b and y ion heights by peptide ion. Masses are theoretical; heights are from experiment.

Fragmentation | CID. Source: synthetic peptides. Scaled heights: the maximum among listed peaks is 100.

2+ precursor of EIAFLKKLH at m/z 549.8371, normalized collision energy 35
156.077	18	y1
243.134	24	b2
263.179	2	y4^2
269.161	16	y2
314.171	8	b3
319.721	6	y5^2
351.713	16	b6^2
393.255	25	y6^2
397.256	29	y3
415.760	14	b7^2
428.774	92	y7^2
461.239	16	b4
472.302	39	b8^2
485.316	45	y8^2
525.351	100	y4
574.324	27	b5
638.435	69	y5
702.419	45	b6
785.503	43	y6
830.513	18	b7
856.540	57	y7
943.598	51	b8
969.624	2	y8

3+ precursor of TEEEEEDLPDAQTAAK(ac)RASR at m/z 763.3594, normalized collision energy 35
231.098	4	b2
360.140	6	b3
451.762	1	y8^2
489.289	7	y4
515.791	2	y9^2
551.310	10	y10^2
608.823	2	y11^2
618.225	6	b5
657.350	99	y12^2
659.395	2	y5
713.892	34	y13^2
730.432	1	y6
747.268	6	b6
771.405	15	y14^2
835.926	35	y15^2
862.295	7	b7
900.395	57	b16^2
902.517	2	y8
964.969	31	y17^2
975.379	12	b8
1013.964	5	b18^2
1029.490	100	y18^2
1030.575	3	y9

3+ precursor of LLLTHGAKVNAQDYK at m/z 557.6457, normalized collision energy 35
227.175	6	b2
277.134	2	y4^2
310.176	36	y2
441.307	1	b4
467.298	2	b9^2
483.256	1	y8^2
524.319	2	b10^2
547.285	7	y10^2
578.366	2	b5
615.815	8	y11^2
624.299	4	y5
635.388	2	b6
666.339	19	y12^2
681.380	100	b13^2
706.425	2	b7
722.881	62	y13^2
738.342	4	y6
762.912	2	b14^2
779.423	7	y14^2
834.520	2	b8
837.410	2	y7

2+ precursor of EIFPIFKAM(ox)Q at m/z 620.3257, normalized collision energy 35
243.134	17	b2
294.112	4	y2
365.149	3	y3
390.202	19	b3
425.728	64	y7^2
473.773	1	b8^2
487.255	2	b4
493.244	27	y4
499.262	70	y8^2
547.291	2	b9^2
555.804	5	y9^2
600.339	4	b5
640.312	29	y5
747.408	5	b6
753.396	6	y6
850.449	100	y7
946.540	2	b8
997.518	15	y8
1093.575	6	b9